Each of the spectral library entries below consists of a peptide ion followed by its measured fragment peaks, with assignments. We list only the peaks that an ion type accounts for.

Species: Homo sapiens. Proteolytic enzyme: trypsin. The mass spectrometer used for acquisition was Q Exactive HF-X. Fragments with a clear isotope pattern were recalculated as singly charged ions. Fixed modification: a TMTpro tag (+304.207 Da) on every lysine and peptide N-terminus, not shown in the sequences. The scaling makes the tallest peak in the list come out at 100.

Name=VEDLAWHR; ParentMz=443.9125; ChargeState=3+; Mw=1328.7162
m/z (Th)   Intensity  Ion
--------------------------------
110.072    74         H immonium
112.087    4          R-NH3 immonium
158.093    9          y(1)-NH3
159.092    28         W immonium
175.119    54         y(1)
201.123    5          internal DL-CO
227.066    4          internal ED-H2O
229.118    2          internal DL
241.119    6          y(3)-NH3^2
245.077    3          internal ED
294.167    4          y(2)-H2O
295.151    19         y(2)-NH3
305.214    21         tag ion
312.178    29         y(2)
324.146    12         internal WH
376.288    15         a(1)
395.184    5          internal AWH
404.283    44         b(1)
481.231    6          y(3)-NH3
498.258    47         y(3)
533.326    30         b(2)
569.295    25         y(4)
630.342    2          b(3)-H2O
648.354    100        b(3)
682.379    3          y(5)
761.436    5          b(4)
END
Conf.: secure, 99%